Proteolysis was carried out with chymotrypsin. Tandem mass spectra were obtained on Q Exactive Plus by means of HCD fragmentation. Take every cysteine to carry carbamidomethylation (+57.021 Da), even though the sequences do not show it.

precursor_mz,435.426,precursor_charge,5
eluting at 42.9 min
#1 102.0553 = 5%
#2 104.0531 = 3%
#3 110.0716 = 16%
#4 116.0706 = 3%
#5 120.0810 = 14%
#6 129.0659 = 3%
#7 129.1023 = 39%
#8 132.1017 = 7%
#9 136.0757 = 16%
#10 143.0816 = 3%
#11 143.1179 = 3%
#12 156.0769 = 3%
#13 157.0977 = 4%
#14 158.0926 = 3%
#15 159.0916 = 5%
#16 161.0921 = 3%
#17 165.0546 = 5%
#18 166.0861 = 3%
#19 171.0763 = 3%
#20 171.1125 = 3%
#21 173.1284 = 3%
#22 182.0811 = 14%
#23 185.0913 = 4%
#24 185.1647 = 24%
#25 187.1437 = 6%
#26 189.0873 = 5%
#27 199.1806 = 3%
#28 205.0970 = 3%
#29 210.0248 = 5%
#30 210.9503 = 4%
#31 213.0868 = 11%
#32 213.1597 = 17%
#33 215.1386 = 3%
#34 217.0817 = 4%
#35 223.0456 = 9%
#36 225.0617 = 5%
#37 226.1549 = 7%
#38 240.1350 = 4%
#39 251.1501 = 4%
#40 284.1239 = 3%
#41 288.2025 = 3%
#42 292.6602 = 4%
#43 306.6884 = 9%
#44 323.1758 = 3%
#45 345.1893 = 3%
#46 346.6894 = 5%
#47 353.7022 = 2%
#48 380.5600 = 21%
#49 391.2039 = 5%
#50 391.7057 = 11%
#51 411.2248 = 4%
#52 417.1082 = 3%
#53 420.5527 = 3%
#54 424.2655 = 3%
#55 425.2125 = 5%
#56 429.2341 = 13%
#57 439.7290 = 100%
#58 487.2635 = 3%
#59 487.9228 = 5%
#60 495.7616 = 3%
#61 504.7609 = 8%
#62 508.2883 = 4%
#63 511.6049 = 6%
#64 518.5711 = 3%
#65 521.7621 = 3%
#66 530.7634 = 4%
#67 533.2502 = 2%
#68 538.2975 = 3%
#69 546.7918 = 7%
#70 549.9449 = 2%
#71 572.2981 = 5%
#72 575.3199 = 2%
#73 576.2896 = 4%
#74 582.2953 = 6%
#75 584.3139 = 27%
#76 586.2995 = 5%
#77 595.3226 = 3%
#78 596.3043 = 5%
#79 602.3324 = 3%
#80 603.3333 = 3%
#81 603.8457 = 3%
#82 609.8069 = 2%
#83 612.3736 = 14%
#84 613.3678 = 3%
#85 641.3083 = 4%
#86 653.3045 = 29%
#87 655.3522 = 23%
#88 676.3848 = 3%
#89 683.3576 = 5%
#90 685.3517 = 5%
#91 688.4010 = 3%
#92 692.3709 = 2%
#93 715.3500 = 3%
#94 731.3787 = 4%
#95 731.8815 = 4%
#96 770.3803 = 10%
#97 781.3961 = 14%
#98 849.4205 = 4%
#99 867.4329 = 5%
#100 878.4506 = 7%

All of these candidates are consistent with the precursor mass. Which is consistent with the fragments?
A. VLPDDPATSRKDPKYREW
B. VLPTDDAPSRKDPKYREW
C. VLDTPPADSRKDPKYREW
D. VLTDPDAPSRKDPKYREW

Final answer: D, VLTDPDAPSRKDPKYREW. Compare the matched b and y ions: 7 for A, 12 for B, 10 for C and 14 for D.

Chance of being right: 0.99
Fragment annotation: imm E (102.0553), imm Y (136.0757), imm W (159.0916), a2 (185.1647), y1 (205.0970), b2 (213.1597), PDA internal (284.1239), y5²⁺ (391.2039), b4-H2O (411.2248), b4 (429.2341), y6²⁺ (439.7290), SRKD internal (487.2635), y11³⁺ (487.9228), y12³⁺ (511.6049), y13³⁺ (549.9449), y14³⁺ (582.2953), PSRKD internal (584.3139), b6 (641.3083), y4 (653.3045), y11²⁺ (731.3787), y11²⁺+i (731.8815), y5 (781.3961), y6 (878.4506)